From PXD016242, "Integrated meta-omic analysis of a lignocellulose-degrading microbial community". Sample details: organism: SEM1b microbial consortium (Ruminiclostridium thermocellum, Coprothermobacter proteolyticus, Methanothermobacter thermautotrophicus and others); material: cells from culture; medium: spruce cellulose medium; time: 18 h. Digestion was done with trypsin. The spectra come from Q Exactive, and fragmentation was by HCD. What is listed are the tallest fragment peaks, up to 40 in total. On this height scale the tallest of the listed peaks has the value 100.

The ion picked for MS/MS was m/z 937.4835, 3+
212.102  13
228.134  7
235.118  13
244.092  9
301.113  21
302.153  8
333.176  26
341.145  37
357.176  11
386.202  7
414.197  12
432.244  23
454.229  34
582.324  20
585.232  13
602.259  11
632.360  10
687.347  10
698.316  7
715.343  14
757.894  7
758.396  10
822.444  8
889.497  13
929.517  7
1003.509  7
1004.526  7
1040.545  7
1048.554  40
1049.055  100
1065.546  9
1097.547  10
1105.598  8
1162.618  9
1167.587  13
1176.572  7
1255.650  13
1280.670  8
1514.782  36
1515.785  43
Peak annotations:
| m/z | ion |
|---|---|
| 333.176 | y3 |
| 432.244 | y4 |
| 632.360 | y6 |
| 889.497 | y9 |
| 1004.526 | y10 |
| 1167.587 | y11 |
| 1280.670 | y12 |
| 1514.782 | y14 |
| 757.894 | y14(2+) |
| 1048.554 | y19(2+) |
| 302.153 | b3 |
| 602.259 | b6 |
| 715.343 | b7 |
| 585.232 | b6-17 |
| 698.316 | b7-17 |
| 687.347 | a7 |
| 228.134 | GIG internal |
| 301.113 | GEN internal |
| 341.145 | PNE internal |
| 357.176 | ENI internal |
| 414.197 | IGEN internal |
| 454.229 | ENIP internal |
| 582.324 | PNELK internal |
| 758.396 | y14(2+) iso1 |
| 1515.785 | y14 iso1 |
Proposed sequence: MGIGENIPNELKPHLYDSGITVVGEK
How sure: 0.90
Formula: C124H200N32O40S
Bonds covered: 11 of 25
Protein's organism: Acetivibrio thermocellus